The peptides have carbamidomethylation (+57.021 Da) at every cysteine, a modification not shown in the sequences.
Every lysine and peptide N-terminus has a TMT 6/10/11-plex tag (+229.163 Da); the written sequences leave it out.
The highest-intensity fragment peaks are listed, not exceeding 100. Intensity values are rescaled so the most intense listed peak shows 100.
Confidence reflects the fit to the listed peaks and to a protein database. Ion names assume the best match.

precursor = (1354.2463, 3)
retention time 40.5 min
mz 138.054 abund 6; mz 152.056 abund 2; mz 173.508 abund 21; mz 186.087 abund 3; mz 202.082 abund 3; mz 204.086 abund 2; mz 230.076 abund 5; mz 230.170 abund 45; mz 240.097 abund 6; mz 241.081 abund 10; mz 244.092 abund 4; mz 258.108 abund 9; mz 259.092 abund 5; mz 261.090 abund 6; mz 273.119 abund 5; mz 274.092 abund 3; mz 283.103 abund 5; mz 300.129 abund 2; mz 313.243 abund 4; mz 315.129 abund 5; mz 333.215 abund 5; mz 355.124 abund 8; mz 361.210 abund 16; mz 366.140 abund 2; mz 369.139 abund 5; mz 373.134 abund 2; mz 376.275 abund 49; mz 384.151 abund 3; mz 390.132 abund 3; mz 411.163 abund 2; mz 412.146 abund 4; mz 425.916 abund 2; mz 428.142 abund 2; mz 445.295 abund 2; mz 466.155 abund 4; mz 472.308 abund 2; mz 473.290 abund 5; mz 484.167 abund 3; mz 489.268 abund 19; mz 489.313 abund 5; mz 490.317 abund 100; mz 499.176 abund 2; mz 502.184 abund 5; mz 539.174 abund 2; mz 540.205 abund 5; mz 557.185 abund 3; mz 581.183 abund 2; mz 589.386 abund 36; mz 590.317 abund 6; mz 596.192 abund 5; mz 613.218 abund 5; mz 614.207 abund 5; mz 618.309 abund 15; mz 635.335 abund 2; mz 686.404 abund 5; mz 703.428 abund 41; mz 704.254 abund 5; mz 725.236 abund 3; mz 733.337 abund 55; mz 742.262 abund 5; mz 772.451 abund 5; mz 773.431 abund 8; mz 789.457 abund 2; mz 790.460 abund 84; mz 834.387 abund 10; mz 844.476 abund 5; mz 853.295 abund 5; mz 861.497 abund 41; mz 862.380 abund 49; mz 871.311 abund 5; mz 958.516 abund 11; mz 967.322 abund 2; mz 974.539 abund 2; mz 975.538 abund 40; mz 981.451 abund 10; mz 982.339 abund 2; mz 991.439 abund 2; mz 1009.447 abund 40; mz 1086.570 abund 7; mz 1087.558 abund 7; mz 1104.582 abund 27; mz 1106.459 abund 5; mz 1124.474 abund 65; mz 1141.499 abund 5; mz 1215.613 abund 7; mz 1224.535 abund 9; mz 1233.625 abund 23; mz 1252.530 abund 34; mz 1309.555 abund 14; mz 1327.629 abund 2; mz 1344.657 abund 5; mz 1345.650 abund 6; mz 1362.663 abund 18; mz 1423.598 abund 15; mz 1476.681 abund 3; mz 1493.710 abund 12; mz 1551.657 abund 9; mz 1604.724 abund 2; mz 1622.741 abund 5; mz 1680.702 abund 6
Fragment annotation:
376.28	y1 +K
490.32	y2 +N
589.39	y3 +V
703.43	y4 +N
790.46	y5 +S
861.50	y6 +A
975.54	y7 +N
1104.58	y8 +E
1233.63	y9 +E
1362.66	y10 +E
1493.71	y11 +M
1622.74	y12 +E
361.21	b1 +M
489.27	b2 +Q
618.31	b3 +E
733.34	b4 +D
862.38	b5 +E
1009.45	b6 +F
1124.47	b7 +D
1252.53	b8 +Q
1309.56	b9 +G
1423.60	b10 +N
1551.66	b11 +Q
1680.70	b12 +E
472.31	y2-H2O
473.29	y2-NH3
686.40	y4-NH3
772.45	y5-H2O
773.43	y5-NH3
844.48	y6-NH3
958.52	y7-NH3
1086.57	y8-H2O
1087.56	y8-NH3
1215.61	y9-H2O
1344.66	y10-H2O
1345.65	y10-NH3
1476.68	y11-NH3
1604.72	y12-H2O
991.44	b6-H2O
1106.46	b7-H2O
333.22	a1
590.32	a3
834.39	a5
981.45	a6
1224.54	a8
186.09	int QG
202.08	int NS
230.08	int DN
240.10	int QE-H2O
241.08	int EE-H2O
244.09	int DQ
258.11	int QE
259.09	int EE
261.09	int EM
273.12	int SNA
300.13	int QGN
315.13	int NAE
355.12	int QED-H2O
373.13	int QED
390.13	int EME
230.17	whole tag
Candidates, best first:
#1 MQEDEFDQGNQEQEDNSNAEMEEENASNVNK (high, 99%)
Calculated mass: 4059.7224 Da | Mass error: -1.3 ppm | Share of listed intensity explained: 87% | Protein match: SPARC-like protein 1 (SPARCL1, Q14515) | Position in protein: 256-286 | Organism: Homo sapiens | Measured neutral mass: 4059.717 Da | Order not shown by the fragments: Q13-A19

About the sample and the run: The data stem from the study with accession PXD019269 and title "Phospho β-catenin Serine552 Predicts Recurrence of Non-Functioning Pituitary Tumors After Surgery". Taxonomy: Homo sapiens. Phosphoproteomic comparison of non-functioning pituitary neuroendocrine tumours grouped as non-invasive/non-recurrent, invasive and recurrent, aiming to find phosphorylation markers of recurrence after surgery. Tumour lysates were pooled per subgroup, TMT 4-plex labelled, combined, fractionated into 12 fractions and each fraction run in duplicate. Sample details: material: pituitary tumour tissue; clinical group: non-functioning pituitary tumour; extract: TiO2 phosphopeptide enrichment; tmt channels: non-invasive/non-recurrent (126), invasive (127, 129), recurrent (130); fraction: bRPLC fraction 3. Proteins were proteolysed with trypsin. The peptide ions were fragmented by HCD; the mass spectrometer was LTQ Orbitrap.